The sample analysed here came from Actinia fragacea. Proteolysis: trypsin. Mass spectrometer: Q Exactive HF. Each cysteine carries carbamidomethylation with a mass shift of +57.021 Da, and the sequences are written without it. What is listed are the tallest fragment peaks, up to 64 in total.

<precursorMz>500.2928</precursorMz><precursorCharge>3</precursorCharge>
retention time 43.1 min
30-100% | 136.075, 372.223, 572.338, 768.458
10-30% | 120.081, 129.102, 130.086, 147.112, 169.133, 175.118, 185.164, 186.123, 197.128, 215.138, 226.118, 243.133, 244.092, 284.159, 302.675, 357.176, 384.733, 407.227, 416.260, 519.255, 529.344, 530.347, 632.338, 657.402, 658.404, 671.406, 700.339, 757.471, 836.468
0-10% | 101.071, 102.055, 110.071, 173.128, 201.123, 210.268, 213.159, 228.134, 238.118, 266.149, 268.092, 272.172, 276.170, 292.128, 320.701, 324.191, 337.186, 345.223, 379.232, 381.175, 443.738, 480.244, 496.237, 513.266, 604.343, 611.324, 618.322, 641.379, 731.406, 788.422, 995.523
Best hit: FKNEIVPVSIPQK
Reliability: 0.99
Calculated monoisotopic mass: 1497.8555 Da | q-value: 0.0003 | Residues the ladder does not order: F1-K2, N3-E4, S9-I10, P11-Q12
Peaks accounted for: y3 at 372.223, y7 at 768.458, y5 at 572.338, y1-H2O at 129.102, y7^2 at 384.733, b5 at 632.338, immonium F at 120.081, y1 at 147.112, internal NEI at 357.176, b4 at 519.255, y6 at 671.406, y1-NH3 at 130.086, internal PVS at 284.159, b6 at 731.406, immonium E at 102.055, immonium Q at 101.071, b2 at 276.170, b11-NH3^2 at 604.343, internal PVS-H2O at 266.149
Further peaks fit a co-eluting peptide: ELVQLAAVR (2+, m/z 499.80): y1 at 175.118, b2 at 243.133, y3 at 345.223, y4 at 416.260, y5 at 529.344, y6 at 657.402